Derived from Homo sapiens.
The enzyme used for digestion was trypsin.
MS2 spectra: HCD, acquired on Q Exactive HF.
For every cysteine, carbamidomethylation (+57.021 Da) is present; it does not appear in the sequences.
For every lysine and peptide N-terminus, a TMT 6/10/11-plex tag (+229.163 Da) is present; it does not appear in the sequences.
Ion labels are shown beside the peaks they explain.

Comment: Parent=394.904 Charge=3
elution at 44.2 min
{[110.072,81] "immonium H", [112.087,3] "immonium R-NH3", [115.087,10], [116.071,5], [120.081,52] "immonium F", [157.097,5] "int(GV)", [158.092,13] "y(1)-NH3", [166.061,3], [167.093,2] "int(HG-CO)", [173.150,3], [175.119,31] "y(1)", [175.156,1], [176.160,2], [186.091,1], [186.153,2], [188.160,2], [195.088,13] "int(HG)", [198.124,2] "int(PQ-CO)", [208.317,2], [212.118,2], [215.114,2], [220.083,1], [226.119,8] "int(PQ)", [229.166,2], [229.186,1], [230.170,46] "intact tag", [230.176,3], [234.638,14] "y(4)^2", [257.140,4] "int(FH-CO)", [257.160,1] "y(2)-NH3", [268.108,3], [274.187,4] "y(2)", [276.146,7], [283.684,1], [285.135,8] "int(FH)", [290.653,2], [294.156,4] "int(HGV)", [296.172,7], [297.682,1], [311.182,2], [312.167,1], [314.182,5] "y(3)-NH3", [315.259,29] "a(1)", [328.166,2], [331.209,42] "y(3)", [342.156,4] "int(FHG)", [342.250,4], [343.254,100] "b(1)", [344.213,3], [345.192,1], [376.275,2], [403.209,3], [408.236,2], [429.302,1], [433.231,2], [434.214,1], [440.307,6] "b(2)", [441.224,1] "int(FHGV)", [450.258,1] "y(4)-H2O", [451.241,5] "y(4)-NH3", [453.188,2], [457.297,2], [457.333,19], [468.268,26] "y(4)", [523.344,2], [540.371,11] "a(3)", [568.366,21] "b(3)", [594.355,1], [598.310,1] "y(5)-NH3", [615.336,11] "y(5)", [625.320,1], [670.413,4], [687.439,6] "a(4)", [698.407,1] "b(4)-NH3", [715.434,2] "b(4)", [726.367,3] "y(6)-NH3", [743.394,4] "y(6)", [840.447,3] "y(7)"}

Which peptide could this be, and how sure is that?
LPQFHGVR
Chance of being right: 99%